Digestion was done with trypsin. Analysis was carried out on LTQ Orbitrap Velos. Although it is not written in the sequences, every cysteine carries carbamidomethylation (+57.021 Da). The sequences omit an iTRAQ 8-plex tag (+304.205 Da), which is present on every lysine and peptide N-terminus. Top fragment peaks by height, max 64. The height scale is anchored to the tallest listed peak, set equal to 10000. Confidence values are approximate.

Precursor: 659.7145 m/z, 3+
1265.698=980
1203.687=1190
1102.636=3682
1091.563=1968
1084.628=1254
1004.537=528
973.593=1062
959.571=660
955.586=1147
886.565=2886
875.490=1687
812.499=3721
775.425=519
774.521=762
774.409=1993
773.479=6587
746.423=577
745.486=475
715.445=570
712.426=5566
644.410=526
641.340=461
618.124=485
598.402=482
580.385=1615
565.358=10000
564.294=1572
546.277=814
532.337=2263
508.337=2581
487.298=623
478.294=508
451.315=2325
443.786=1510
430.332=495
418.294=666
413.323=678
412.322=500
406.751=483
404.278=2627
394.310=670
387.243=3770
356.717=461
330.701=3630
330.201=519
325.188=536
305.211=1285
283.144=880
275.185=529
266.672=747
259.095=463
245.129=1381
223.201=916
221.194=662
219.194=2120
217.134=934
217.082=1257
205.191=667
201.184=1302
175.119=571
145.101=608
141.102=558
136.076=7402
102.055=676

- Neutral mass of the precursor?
  Neutral mass: 1976.122 Da; formula: (m/z − 1.00728) × 3.

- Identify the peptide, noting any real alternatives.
  VQQLISEYFGGK
Posterior probability: 0.99

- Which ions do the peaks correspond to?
  y_1 451.315, y_2 508.337, y_3 565.358, y_4 712.426, y_4(2+) 356.717, y_5 875.490, y_6 1004.537, y_7 1091.563, b_1 404.278, b_2 532.337, b_4 773.479, b_5 886.565, b_6 973.593, b_7 1102.636, b_8 1265.698, b_6-18 955.586, b_7-18 1084.628, a_4 745.486, int. SE 217.082, imm(E) 102.055, imm(Y) 136.076, tag ion 305.211

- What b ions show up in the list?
  b1, b2, b4, b5, b6, b7 and b8.

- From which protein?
  BiP (Q41074), residues 373 to 384.

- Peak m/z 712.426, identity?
  The peak at m/z 712.426 is assigned to y_4, which represents the last 4 residues (FGGK), charge 1+.

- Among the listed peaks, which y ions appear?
  y1, y2, y3, y4, y5, y6 and y7.